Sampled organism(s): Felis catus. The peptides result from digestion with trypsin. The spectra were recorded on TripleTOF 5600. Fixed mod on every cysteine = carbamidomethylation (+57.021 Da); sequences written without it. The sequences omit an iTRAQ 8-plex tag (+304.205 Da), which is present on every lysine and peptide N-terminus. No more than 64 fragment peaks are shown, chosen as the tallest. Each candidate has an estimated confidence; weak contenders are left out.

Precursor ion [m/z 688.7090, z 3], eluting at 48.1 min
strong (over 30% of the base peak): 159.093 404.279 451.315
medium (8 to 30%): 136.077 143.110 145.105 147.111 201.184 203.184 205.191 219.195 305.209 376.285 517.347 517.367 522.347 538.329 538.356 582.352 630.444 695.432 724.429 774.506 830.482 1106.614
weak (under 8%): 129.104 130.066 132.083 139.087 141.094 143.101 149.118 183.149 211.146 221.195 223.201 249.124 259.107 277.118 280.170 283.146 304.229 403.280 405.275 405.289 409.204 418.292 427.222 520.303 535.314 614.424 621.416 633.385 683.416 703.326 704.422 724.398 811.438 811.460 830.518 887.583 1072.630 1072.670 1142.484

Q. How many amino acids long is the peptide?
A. 12 residues.

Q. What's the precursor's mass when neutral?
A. It comes to 2063.105 Da, via (m/z − 1.00728) × 3.

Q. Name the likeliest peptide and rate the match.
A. VPLSEFEFSWSK, probability 0.99

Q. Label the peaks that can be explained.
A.
  159.093 W immonium
  376.285 a1
  404.279 b1
  451.315 y1
  538.356 y2
  614.424 b3
  703.326 int. PLSEFE
  724.429 y3
  811.460 y4
  830.482 b5
  1106.614 b7